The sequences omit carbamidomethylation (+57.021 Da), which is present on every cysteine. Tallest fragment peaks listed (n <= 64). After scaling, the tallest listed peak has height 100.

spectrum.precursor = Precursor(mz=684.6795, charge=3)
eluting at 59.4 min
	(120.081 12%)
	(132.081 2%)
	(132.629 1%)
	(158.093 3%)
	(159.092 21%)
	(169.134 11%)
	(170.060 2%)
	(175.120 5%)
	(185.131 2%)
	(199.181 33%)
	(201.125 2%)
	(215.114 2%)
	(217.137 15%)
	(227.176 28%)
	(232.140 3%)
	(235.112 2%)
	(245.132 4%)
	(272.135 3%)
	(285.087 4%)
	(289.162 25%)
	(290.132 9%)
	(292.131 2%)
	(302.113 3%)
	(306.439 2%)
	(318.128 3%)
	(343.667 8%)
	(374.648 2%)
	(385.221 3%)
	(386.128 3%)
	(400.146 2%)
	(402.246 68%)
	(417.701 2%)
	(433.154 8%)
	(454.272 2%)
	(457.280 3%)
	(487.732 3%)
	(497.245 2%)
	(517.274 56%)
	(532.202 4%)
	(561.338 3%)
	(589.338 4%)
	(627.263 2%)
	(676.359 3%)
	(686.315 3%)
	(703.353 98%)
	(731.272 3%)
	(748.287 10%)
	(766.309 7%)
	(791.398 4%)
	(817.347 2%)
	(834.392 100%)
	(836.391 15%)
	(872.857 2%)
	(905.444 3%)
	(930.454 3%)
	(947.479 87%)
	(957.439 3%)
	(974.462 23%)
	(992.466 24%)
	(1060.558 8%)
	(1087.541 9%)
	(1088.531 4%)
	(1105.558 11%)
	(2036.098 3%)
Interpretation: LLFSGASDNSIIMWDIGGR [very high]
Calculated mass: 2051.0146 Da | Precursor error: +1.0 ppm | Explained intensity: 88% | Bonds covered: 14 of 18 | Observed mass: 2051.017 Da | Residues the ladder does not order: F3-A6
Annotation:
834.392 → y7
703.353 → y6
947.479 → y8
402.246 → y4
517.274 → y5
199.181 → a2
227.176 → b2
289.162 → y3
992.466 → b10
974.462 → b10-H2O
159.092 → imm(W)
217.137 → internal IM-CO
120.081 → imm(F)
1105.558 → b11
1087.541 → b11-H2O
290.132 → internal MW-CO
433.154 → internal MWD
343.667 → y6-NH3 2+
1060.558 → y9
175.120 → y1
589.338 → b6
245.132 → internal IM
791.398 → b8
1088.531 → b11-NH3
272.135 → y3-NH3
930.454 → y8-NH3
905.444 → b9
318.128 → internal MW
232.140 → y2
158.093 → y1-NH3
302.113 → internal WD
686.315 → y6-NH3
385.221 → y4-NH3
561.338 → a6
676.359 → b7
417.701 → y7 2+
201.125 → internal SI
215.114 → y2-NH3
292.131 → internal FSG

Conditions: Species of origin: Homo sapiens. enzyme=trypsin. For these spectra the fragmentation method was HCD.